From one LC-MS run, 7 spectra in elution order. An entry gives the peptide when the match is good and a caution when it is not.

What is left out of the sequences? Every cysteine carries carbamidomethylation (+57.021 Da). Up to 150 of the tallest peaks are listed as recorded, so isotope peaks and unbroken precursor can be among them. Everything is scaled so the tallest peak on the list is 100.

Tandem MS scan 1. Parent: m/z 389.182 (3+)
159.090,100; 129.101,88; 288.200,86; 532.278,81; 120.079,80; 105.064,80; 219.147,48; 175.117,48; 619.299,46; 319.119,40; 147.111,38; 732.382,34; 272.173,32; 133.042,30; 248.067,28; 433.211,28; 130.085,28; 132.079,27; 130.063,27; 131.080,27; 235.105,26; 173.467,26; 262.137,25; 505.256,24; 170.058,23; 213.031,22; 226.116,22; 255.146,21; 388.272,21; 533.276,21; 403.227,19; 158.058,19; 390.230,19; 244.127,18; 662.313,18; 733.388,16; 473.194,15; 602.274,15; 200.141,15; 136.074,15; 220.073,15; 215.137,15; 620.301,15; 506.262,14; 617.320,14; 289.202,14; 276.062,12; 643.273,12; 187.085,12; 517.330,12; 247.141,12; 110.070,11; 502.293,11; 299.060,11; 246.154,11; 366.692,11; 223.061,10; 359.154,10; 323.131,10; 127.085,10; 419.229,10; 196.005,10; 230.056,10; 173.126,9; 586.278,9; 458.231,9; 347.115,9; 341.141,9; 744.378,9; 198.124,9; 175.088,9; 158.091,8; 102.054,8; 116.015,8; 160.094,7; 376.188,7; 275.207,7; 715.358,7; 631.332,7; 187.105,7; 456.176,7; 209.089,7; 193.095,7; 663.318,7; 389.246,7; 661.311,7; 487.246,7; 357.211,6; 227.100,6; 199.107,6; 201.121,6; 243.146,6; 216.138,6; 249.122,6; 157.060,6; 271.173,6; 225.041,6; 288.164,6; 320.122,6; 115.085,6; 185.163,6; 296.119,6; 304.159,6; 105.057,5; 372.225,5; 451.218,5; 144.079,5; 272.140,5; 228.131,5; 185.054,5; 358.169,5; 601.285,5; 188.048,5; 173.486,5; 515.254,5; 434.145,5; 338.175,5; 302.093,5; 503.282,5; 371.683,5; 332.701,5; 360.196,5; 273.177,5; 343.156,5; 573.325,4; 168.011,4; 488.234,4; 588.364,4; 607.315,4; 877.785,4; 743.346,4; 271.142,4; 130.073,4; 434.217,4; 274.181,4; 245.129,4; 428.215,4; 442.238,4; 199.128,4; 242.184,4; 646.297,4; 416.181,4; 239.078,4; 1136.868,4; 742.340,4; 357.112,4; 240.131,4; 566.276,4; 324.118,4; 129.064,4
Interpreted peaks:
* 147.111 = y1
* 262.137 = y2
* 505.256 = y4
* 619.299 = y5
* 732.382 = y6
* 366.692 = y6++
* 248.067 = b2
* 434.145 = b3
* 129.101 = y1-H2O
* 130.085 = y1-NH3
* 244.127 = y2-H2O
* 187.105 = y3-NH3++
* 487.246 = y4-H2O
* 488.234 = y4-NH3
* 601.285 = y5-H2O
* 602.274 = y5-NH3
* 715.358 = y6-NH3
* 451.218 = y7-NH3++
* 230.056 = b2-H2O
* 220.073 = a2
* 343.156 = int. LND
* 358.169 = int. NDK
* 359.154 = int. DKD
* 473.194 = int. NDKD
* 133.042 = imm. C(cam)
* 159.090 = imm. W
* 160.094 = imm. W isotope
* 245.129 = y2-H2O isotope
* 506.262 = y4 isotope
* 620.301 = y5 isotope
* 733.388 = y6 isotope
Best hit: SCWLNDKDK - 0.98

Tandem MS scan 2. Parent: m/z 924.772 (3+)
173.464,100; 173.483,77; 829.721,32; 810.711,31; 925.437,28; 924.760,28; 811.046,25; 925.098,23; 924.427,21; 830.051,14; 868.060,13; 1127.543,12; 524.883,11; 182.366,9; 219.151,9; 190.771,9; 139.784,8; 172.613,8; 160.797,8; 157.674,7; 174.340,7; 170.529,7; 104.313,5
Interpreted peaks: no assignments
Best hit: unknown

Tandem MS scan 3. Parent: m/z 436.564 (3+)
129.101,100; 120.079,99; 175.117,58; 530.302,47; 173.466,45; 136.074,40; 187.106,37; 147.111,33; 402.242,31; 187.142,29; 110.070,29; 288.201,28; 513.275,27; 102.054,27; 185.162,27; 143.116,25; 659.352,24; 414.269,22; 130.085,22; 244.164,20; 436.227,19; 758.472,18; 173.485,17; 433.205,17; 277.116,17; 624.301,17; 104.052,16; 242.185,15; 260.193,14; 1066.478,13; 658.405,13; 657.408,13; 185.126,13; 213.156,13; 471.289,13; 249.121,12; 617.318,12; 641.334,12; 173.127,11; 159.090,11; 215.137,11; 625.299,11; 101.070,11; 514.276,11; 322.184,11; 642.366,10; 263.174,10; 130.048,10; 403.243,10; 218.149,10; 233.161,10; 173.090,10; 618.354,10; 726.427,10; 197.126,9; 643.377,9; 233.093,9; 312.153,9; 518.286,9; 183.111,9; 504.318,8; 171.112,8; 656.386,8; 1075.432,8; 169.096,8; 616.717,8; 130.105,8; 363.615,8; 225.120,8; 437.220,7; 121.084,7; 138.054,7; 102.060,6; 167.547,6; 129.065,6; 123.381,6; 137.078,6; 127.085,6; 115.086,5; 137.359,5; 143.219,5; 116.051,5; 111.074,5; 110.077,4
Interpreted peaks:
* 175.117 = y1
* 288.201 = y2
* 402.242 = y3
* 530.302 = y4
* 659.352 = y5
* 1066.478 = y8
* 242.185 = b2
* 518.286 = b4
* 513.275 = y4-NH3
* 641.334 = y5-H2O
* 101.070 = imm. Q
* 102.054 = imm. E
* 104.052 = imm. M
* 120.079 = imm. F
* 121.084 = imm. F isotope
* 403.243 = y3 isotope
* 514.276 = y4-NH3 isotope
Best hit: IKFEMEQNLR - 0.95

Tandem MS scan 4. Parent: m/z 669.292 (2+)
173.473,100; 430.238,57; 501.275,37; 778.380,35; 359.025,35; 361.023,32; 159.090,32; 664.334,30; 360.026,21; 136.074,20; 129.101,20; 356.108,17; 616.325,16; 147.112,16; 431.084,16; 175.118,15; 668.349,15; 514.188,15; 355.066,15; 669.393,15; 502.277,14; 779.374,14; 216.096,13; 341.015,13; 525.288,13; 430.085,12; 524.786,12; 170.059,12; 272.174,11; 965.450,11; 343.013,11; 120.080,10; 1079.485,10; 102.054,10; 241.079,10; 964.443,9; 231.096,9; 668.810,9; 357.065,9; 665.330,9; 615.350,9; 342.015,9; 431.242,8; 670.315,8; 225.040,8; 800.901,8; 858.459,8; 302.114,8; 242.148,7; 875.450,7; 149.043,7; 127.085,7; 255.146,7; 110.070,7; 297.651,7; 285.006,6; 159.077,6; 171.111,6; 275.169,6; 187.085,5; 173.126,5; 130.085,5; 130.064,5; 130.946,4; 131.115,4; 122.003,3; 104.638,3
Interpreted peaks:
* 175.118 = y1
* 430.238 = y4
* 501.275 = y5
* 664.334 = y6
* 778.380 = y7
* 1079.485 = y9
* 241.079 = b2-H2O
* 356.108 = b3-H2O
* 102.054 = a1
* 231.096 = a2
* 136.074 = imm. Y
* 159.090 = imm. W
* 431.242 = y4 isotope
* 502.277 = y5 isotope
Best hit: EEDWNYAPTGR - 0.99

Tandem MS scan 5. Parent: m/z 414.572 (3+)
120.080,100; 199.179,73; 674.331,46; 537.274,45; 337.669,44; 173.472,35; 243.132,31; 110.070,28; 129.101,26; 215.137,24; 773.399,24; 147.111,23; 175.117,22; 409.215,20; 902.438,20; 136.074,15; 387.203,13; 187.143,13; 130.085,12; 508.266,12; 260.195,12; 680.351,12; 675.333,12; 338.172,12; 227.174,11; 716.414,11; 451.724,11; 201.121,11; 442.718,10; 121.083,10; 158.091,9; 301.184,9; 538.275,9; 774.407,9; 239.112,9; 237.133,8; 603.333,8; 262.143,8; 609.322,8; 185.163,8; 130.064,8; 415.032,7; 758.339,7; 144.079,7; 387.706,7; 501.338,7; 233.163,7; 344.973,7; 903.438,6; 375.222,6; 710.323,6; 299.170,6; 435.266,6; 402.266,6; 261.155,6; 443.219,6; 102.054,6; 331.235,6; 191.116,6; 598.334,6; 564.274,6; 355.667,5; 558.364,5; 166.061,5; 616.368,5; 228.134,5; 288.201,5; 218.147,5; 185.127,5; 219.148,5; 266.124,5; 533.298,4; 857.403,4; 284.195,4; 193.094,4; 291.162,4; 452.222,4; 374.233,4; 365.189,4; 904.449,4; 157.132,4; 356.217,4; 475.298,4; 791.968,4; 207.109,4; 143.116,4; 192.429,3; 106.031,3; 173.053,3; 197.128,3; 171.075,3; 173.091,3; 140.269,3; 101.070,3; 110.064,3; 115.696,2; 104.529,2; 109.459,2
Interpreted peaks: no assignments
Best hit: not identified

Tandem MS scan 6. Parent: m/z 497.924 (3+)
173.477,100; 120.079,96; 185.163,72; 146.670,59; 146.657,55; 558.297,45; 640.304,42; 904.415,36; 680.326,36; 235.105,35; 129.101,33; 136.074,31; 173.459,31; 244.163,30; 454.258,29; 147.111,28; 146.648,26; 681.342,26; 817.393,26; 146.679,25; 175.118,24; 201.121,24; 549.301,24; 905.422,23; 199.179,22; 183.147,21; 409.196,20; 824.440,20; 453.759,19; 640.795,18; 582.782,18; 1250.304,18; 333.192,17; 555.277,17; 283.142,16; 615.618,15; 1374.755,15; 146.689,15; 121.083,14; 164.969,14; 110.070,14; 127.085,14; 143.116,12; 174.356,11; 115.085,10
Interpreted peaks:
* 175.118 = y1
* 680.326 = y5
* 817.393 = y6
* 409.196 = y6++
* 904.415 = y7
* 582.782 = y9++
* 640.304 = y10++
* 185.163 = a2
* 110.070 = imm. H
* 120.079 = imm. F
* 121.083 = imm. F isotope
* 905.422 = y7 isotope
Best hit: LVDFLSHFQTER - 0.90

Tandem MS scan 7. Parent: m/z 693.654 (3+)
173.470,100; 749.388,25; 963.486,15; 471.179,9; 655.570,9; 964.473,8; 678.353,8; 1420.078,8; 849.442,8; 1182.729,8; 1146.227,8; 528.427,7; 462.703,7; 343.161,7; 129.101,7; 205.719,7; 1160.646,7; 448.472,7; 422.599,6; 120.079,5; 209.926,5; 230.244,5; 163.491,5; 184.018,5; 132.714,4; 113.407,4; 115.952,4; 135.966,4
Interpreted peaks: no assignments
Best hit: no reliable match

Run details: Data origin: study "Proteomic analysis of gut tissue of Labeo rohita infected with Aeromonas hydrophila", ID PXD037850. Taxon: Labeo rohita. SDS lysis, FASP trypsin digestion, C18 tip cleanup; 1 ug peptides on Easy-nLC 1200 with Orbitrap Fusion, 120 min gradient, DDA, label-free quantification. Digest: trypsin. Fragmentation was carried out by HCD, with Orbitrap Fusion as the instrument.